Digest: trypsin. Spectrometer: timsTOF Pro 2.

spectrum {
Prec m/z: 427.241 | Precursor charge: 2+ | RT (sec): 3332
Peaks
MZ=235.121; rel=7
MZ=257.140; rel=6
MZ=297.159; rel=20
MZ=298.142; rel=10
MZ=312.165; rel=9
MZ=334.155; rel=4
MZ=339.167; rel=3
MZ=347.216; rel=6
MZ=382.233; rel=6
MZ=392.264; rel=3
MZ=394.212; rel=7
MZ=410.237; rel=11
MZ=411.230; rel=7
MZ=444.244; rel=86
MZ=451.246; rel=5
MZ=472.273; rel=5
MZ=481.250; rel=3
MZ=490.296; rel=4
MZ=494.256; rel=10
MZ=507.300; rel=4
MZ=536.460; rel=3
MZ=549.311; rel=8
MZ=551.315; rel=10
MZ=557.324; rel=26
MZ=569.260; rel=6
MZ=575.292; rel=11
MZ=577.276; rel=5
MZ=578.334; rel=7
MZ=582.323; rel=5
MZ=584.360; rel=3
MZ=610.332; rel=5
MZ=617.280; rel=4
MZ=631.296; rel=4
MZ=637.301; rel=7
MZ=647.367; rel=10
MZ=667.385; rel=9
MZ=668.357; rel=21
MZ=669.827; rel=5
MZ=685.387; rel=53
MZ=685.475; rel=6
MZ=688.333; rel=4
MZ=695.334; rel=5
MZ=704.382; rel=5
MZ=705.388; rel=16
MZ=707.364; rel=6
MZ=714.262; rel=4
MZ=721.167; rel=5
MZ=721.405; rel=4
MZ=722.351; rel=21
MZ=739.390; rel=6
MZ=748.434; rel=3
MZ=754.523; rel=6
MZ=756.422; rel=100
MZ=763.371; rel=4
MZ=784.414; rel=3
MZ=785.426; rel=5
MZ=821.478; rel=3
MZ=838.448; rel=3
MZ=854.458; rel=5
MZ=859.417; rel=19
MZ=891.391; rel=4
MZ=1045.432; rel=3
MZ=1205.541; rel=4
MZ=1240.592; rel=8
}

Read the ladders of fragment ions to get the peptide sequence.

The precursor at m/z 427.241, charge 2+, has a neutral mass of 852.467 Da.

y series, read from the C-terminus, beginning at water plus a proton (19.018):
y? 444.244: +425.226 = a stretch of undetermined residues
y? 557.324: +113.080 = L/I
y? 685.387: +128.063 = Q
y? 756.422: +71.035 = A
From the last y ion up to MH+: 97.05 = P

Reading from the N-terminal end, the b series starts at a proton (1.007):
b? 297.159: +296.152 = a stretch of undetermined residues
b? 410.237: +113.078 = L/I
b? 507.300: +97.063 = P
b? 578.334: +71.034 = A
b? 707.364: +129.030 = E
MH+ - H2O - last b ion: 128.10 = K

The peptide comes out as PAQLPAEK, calculated mass 852.471 Da. Note that the steps do not separate L from I.

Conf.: very strong, 99%
Matched peaks:
- 756.422: y7
- 444.244: y4
- 685.387: y6
- 557.324: y5
- 668.357: y6-NH3
- 297.159: b3
- 410.237: b4
- 667.385: y6-H2O
- 578.334: b6
- 739.390: y7-NH3
- 707.364: b7
- 507.300: b5